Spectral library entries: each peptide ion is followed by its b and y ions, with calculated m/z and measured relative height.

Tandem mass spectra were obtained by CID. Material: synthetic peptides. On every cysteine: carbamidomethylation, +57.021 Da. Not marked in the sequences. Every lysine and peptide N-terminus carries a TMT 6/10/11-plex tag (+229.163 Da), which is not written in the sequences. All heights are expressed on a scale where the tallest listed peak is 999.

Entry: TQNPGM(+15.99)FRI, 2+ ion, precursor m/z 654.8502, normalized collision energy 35
331.2179 193 b1
368.6942 64 y6^2
435.2714 129 y3
459.2765 226 b2
573.3194 999 b3
589.3029 774 b8^2
639.3283 32 y5
670.3721 32 b4
727.3936 161 b5
736.3810 419 y6
850.4240 193 y7
874.4290 322 b6
978.4825 258 y8
1021.4974 129 b7

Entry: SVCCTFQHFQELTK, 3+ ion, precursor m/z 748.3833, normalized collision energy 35
317.2022 40 b1
376.2757 260 y1
416.2707 90 b2
424.2580 10 y5^2
477.3234 470 y2
497.7922 20 y6^2
566.3217 260 y7^2
576.3013 80 b3
590.4075 500 y3
625.2864 999 b8^2
698.8206 470 b9^2
703.8851 60 y9^2
719.4501 579 y4
736.3320 170 b4
754.4089 30 y10^2
762.8499 430 b10^2
827.3712 929 b11^2
834.4243 30 y11^2
837.3796 190 b5
847.5087 699 y5
883.9132 430 b12^2
914.4396 60 y12^2
934.4371 90 b13^2
963.9738 20 y13^2
984.4481 230 b6
994.5771 639 y6
1112.5066 689 b7
1131.6360 150 y7
1249.5656 60 b8
1259.6946 30 y8
1396.6339 20 b9

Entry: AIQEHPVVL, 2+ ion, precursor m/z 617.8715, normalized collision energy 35
231.1703 20 y2
404.7294 250 b5^2
427.2915 120 y4
453.2558 80 b6^2
502.7899 819 b7^2
542.3500 10 b3
552.3242 999 b8^2
671.3926 80 b4
808.4515 410 b5

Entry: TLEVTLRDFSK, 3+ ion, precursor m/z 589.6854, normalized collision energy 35
331.2179 135 b1
376.2757 250 y1
441.2558 58 y5^2
444.3019 154 b2
463.3078 519 y2
497.7978 115 y6^2
521.8265 384 b7^2
548.3217 96 y7^2
573.3445 826 b3
579.3400 615 b8^2
597.8558 999 y8^2
610.3762 653 y3
652.8742 96 b9^2
662.3771 173 y9^2
672.4130 346 b4
696.3903 135 b10^2
718.9192 480 y10^2
725.4031 634 y4
773.4606 365 b5
886.5447 96 b6
1157.6727 19 b8

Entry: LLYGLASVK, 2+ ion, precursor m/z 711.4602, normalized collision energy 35
343.2543 709 b1
376.2757 549 y1
456.3383 809 b2
475.3441 250 y2
562.3762 599 y3
619.4017 669 b3
633.4133 769 y4
676.4232 470 b4
746.4974 240 y5
789.5072 529 b5
803.5188 999 y6
860.5443 450 b6
947.5764 230 b7
966.5822 959 y7
1046.6448 60 b8
1079.6663 659 y8

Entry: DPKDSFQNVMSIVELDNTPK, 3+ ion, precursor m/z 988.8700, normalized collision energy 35
344.7132 20 y4^2
345.1971 270 b1
376.2757 130 y1
400.2575 10 b3^2
457.7710 420 b4^2
458.7687 30 y6^2
473.3285 749 y2
501.2870 20 b5^2
574.3762 110 y3
638.8505 120 b7^2
688.4191 420 y4
695.8720 430 b8^2
738.4025 20 y11^2
745.4062 639 b9^2
787.9367 50 y12^2
799.5078 30 b3
803.4460 450 y5
810.9265 400 b10^2
854.4424 649 b11^2
908.9874 20 y14^2
910.9845 599 b12^2
914.5347 220 b4
916.5301 370 y6
960.5187 879 b13^2
1001.5668 20 b5
1025.0400 999 b14^2
1026.0377 400 y16^2
1045.5728 430 y7
1081.5820 559 b15^2
1083.5511 20 y17^2
1139.0955 729 b16^2
1144.6411 420 y8
1148.6353 40 b6
1196.1169 340 b17^2
1246.6407 679 b18^2
1257.7252 80 y9
1276.6937 50 b7
1295.1672 40 b19^2
1310.7064 390 y19^2
1344.7572 140 y10
1390.7367 30 b8
1475.7977 100 y11
1489.8051 50 b9
1574.8661 10 y12
1620.8456 30 b10
1688.9091 10 y13
1707.8777 10 b11
1820.9617 30 b12

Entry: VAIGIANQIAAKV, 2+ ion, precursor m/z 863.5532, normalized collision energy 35
329.2386 140 b1
400.2757 310 b2
429.7841 10 y6^2
475.3441 140 y2
513.3598 260 b3
522.3242 20 y8^2
546.3813 140 y3
570.3813 290 b4
578.8662 20 y9^2
617.4184 270 y4
663.9189 20 y11^2
683.4653 300 b5
699.4375 200 y12^2
730.5024 160 y5
754.5024 250 b6
805.0137 999 b12^2
868.5453 30 b7
972.6039 210 y7
996.6039 170 b8
1043.6411 330 y8
1109.6880 170 b9
1156.7251 100 y9
1180.7251 130 b10
1213.7466 450 y10
1251.7622 80 b11
1326.8307 120 y11
1397.8678 220 y12

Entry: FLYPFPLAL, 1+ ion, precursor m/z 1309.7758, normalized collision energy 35
377.2386 30 b1
413.2758 20 y4
490.3227 120 b2
653.3860 350 b3
657.3970 80 y6
750.4388 40 b4
820.4603 70 y7
897.5072 340 b5
933.5444 70 y8
994.5599 150 b6
1107.6440 220 b7
1178.6812 999 b8

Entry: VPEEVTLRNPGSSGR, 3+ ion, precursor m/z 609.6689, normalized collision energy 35
280.6430 10 y6^2
329.2386 180 b1
406.2045 20 y4
463.2259 40 y5
472.2570 20 y9^2
522.7809 10 y10^2
555.3340 130 b3
560.2787 200 y6
572.3151 490 y11^2
577.3425 150 b8^2
634.3640 110 b9^2
636.8364 270 y12^2
674.3217 110 y7
682.8904 10 b10^2
684.3766 220 b4
711.4011 70 b11^2
749.8840 999 y14^2
754.9172 30 b12^2
783.4450 70 b5
798.4332 50 b13^2
826.9439 160 b14^2
884.4927 40 b6
997.5767 10 b7

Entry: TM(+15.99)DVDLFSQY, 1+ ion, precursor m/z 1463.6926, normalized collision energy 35
478.2533 31 b2
593.2802 277 b3
692.3486 169 b4
807.3756 953 b5
920.4597 630 b6
1067.5281 999 b7
1133.4819 15 y9
1154.5601 522 b8
1282.6187 968 b9

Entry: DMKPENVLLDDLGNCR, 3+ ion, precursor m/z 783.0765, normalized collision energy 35
345.1971 90 b1
417.2514 120 b3^2
449.1925 10 y3
465.7778 10 b4^2
476.2376 30 b2
506.2140 50 y4
530.2991 130 b5^2
538.2637 20 y9^2
587.3206 260 b6^2
587.7979 140 y10^2
619.2980 669 y5
636.8547 420 b7^2
693.3968 300 b8^2
709.3406 20 y12^2
734.3250 320 y6
749.9388 230 b9^2
757.8670 30 y13^2
807.4523 480 b10^2
833.4955 60 b3
849.3519 130 y7
864.9658 999 b11^2
921.5078 30 b12^2
936.4960 40 y14^2
950.0185 70 b13^2
962.4360 180 y8
1002.0162 160 y15^2
1007.0400 30 b14^2
1059.5909 100 b5
1075.5200 140 y9
1087.0553 80 b15^2
1173.6338 10 b6
1174.5885 40 y10
1272.7023 10 b7
1288.6315 50 y11
1385.7863 20 b8
1514.7268 60 y13

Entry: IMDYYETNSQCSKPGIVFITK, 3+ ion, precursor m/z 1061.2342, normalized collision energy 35
343.2543 60 b1
376.2757 150 y1
474.2948 90 b2
475.3178 30 y6^2
477.3234 180 y2
552.3549 10 y8^2
589.3217 639 b3
590.4075 270 y3
730.9839 70 y9^2
737.4759 330 y4
752.3850 120 b4
774.4999 80 y10^2
836.5443 250 y5
854.5152 190 y11^2
915.4484 100 b5
918.5445 60 y12^2
949.6284 70 y6
962.0605 160 y13^2
1006.6498 60 y7
1019.0820 100 y14^2
1040.0000 989 b13^2
1044.4910 150 b6
1069.6058 40 y15^2
1088.5264 10 b14^2
1103.7026 999 y8
1117.0371 140 b15^2
1134.1271 110 y16^2
1145.5386 50 b7
1173.5791 250 b16^2
1215.6588 170 y17^2
1223.1134 220 b17^2
1259.5815 60 b8
1296.6476 549 b18^2
1346.6135 40 b9
1353.1896 290 b19^2
1354.7040 190 y19^2
1403.7134 80 b20^2
1420.2241 230 y20^2
1460.9604 30 y9
1474.6721 30 b10
1547.9926 20 y10
1634.7028 20 b11
1708.0232 20 y11
1721.7349 50 b12
1923.1138 20 y13